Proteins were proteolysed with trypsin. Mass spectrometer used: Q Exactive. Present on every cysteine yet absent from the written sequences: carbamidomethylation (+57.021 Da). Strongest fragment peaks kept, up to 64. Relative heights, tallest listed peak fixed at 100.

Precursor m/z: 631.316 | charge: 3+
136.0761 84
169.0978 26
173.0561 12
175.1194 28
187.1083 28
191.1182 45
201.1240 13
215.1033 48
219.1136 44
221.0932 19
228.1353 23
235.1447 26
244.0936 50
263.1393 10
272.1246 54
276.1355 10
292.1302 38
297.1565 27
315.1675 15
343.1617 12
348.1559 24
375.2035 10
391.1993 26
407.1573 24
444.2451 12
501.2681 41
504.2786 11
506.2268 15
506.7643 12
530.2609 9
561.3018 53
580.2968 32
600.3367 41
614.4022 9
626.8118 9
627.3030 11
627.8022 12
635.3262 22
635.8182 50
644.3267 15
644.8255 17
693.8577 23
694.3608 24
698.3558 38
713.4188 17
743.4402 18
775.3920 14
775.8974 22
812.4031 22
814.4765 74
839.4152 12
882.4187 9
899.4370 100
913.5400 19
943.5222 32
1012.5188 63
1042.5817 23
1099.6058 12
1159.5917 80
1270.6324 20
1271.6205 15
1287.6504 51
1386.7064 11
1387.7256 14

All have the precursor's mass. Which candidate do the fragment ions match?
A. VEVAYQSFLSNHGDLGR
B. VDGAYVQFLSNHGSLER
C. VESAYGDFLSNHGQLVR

Answer: B, VDGAYVQFLSNHGSLER. Count of matched b and y ions: 1 for A, 20 for B and 1 for C.

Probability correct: 99%
Ions assigned: 136.0761 (Imm-Y); 173.0561 (int. DG); 175.1194 (y1); 187.1083 (a2); 201.1240 (int. LS); 215.1033 (b2); 228.1353 (int. VQ); 235.1447 (int. YV-28); 244.0936 (int. DGA); 263.1393 (int. YV); 272.1246 (b3); 276.1355 (int. QF); 292.1302 (int. GAY); 315.1675 (a4); 343.1617 (b4); 375.2035 (int. VQF); 391.1993 (int. YVQ); 407.1573 (int. DGAY); 504.2786 (y4); 506.2268 (b5); 506.7643 (y9(2+)); 561.3018 (y5); 580.2968 (y10(2+)); 635.3262 (y11-18(2+)); 635.8182 (y11-17(2+)); 644.3267 (y11(2+)); 644.8255 (y11(2+) M+1); 693.8577 (y12(2+)); 694.3608 (y12(2+) M+1); 698.3558 (y6); 775.3920 (y13(2+)); 775.8974 (y13(2+) M+1); 812.4031 (y7); 839.4152 (y15(2+)); 882.4187 (y8-17); 899.4370 (y8); 1012.5188 (y9); 1159.5917 (y10); 1270.6324 (y11-17); 1287.6504 (y11); 1386.7064 (y12)
Looks chimeric with: YGVEAEVINLR/2 at m/z 631.84, with 221.0932 (b2); 614.4022 (y5); 743.4402 (y6); 814.4765 (y7); 943.5222 (y8); 1099.6058 (y10)